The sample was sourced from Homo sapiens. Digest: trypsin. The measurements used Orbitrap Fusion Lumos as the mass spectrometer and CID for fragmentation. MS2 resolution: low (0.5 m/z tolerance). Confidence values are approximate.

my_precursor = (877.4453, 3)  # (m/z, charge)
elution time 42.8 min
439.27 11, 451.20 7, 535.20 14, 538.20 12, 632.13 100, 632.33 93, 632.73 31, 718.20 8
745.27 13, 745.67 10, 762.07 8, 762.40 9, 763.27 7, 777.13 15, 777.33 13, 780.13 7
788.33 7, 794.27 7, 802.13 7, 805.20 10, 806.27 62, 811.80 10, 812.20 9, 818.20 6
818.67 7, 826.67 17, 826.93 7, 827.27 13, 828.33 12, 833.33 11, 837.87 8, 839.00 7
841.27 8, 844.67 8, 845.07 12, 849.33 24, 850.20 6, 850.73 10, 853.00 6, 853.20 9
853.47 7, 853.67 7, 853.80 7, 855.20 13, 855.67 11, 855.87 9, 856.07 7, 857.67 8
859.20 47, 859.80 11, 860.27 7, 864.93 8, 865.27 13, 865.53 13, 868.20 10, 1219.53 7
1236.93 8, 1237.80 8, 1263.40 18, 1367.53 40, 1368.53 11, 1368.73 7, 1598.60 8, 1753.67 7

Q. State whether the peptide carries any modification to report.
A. Yes: a TMTpro tag on the N-terminus, glutarylation on K13 and a TMTpro tag on K15.

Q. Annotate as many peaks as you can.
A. y1+ +K(+304.21) = 451.20; y2+ +S = 538.20; y4++ +PK(+114.03) = 439.27; y8+ = 1367.53; b4+ = 833.33; b7+ +EWD = 1263.40; b7++ = 632.13; b9++ +PE = 745.27; b10++ +Y = 826.67; b11+ +T = 1753.67; y3-H2O+ = 762.40; b11-H2O++ = 868.20; y8+ iso1 = 1368.53

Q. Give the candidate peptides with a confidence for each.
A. (+304.21)-NREEEWDPEYTPK(+114.03)SK(+304.21)
Confidence: 0.90

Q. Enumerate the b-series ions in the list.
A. b4, b7, b9, b10 and b11.

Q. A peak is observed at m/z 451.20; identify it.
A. m/z 451.20 is labelled y1+, which refers to the last residue (K), charge 1+.

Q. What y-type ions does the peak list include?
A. y1, y2, y4 and y8.

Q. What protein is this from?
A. Thyroid hormone receptor-associated protein 3 (THRAP3, Q9Y2W1), residues 864 to 878.